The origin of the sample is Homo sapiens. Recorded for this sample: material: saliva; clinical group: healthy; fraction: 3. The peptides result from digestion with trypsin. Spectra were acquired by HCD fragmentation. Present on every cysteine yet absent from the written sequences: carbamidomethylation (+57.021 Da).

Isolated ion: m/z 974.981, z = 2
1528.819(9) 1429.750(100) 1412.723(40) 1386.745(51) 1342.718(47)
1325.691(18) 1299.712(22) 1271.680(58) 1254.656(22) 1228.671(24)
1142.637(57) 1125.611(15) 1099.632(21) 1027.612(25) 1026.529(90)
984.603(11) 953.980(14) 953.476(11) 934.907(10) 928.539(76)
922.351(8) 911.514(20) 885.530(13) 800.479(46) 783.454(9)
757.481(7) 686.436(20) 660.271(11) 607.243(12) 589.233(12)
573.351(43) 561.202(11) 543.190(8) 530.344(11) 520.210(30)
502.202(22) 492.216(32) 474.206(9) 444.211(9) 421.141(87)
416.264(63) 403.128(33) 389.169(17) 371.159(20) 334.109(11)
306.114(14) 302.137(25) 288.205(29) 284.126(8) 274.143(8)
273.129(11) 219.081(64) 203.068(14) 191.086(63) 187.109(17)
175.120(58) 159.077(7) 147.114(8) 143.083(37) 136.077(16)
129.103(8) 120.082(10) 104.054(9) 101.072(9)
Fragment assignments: 175.120: y1 +R; 288.205: y2 +L; 416.264: y3 +Q; 573.351: y4 +R(+0.98); 686.436: y5 +L; 800.479: y6 +N; 928.539: y7 +Q; 1027.612: y8 +V; 1142.637: y9 +D; 1271.680: y10 +E; 1342.718: y11 +A; 1429.750: y12 +S; 1528.819: y13 +V; 219.081: b2 +SM; 306.114: b3 +S; 421.141: b4 +D; 520.210: b5 +V; 607.243: b6 +S; 922.351: b9 +AED; 783.454: y6-NH3; 911.514: y7-NH3; 1125.611: y9-NH3; 1254.656: y10-NH3; 1325.691: y11-NH3; 1412.723: y12-NH3; 403.128: b4-H2O; 502.202: b5-H2O; 589.233: b6-H2O; 660.271: b7-H2O; 191.086: a2; 492.216: a5; 159.077: internal SA; 187.109: internal VS; 203.068: internal SD; 284.126: internal SDV-H2O; 302.137: internal SDV; 334.109: internal MSD; 389.169: internal SDVS; 101.072: immonium Q; 104.054: immonium M
Shortlist: {"SMSDVSAEDVQNLR(+0.98)QLR": "very high"}
Modifications: citrullination on R14 | Molecular formula: C78H133N25O31S | Observed mass: 1947.947 Da